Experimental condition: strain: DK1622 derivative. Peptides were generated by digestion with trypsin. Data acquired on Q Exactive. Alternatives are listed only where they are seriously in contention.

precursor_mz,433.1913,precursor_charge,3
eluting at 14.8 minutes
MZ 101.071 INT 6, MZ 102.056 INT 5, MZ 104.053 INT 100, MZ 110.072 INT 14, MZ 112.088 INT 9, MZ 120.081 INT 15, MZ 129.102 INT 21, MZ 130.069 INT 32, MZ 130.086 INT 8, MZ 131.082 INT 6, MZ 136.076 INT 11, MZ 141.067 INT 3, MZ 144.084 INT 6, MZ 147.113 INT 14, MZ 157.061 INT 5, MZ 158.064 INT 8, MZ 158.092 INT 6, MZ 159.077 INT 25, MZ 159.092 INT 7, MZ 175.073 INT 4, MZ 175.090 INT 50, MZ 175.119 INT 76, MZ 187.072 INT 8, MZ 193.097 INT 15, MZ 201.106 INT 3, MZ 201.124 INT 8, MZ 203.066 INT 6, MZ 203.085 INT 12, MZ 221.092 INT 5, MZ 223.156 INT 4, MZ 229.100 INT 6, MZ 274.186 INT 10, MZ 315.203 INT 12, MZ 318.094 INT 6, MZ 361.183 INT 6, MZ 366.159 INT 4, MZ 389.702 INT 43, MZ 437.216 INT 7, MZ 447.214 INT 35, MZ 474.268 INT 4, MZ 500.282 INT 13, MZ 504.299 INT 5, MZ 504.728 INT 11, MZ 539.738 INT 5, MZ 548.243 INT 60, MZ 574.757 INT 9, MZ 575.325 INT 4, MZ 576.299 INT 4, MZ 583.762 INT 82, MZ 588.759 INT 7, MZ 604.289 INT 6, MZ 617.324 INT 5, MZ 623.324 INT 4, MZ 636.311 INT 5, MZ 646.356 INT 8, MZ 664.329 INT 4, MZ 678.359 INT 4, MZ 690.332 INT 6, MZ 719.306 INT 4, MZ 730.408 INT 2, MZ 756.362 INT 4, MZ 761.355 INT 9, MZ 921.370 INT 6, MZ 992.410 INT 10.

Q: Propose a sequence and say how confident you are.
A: MASDDANRFDR, probability 99%

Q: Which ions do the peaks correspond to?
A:
* 104.05 = immonium M
* 112.09 = immonium R-NH3
* 120.08 = immonium F
* 131.08 = int AS-CO
* 141.07 = int AS-H2O
* 158.09 = y1-NH3
* 159.08 = int AS
* 175.07 = int SD-CO
* 175.09 = a2
* 175.12 = y1
* 187.07 = int DA
* 203.07 = int SD
* 203.09 = b2
* 318.09 = int SDD
* 389.70 = y6(2+)
* 437.22 = y3
* 447.21 = y7(2+)
* 504.73 = y8(2+)
* 548.24 = y9(2+)
* 574.76 = y10-H2O(2+)
* 583.76 = y10(2+)
* 690.33 = y5-NH3

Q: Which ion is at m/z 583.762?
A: m/z 583.762 is y10(2+): the last 10 residues (ASDDANRFDR), charge 2+.

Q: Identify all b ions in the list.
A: b2.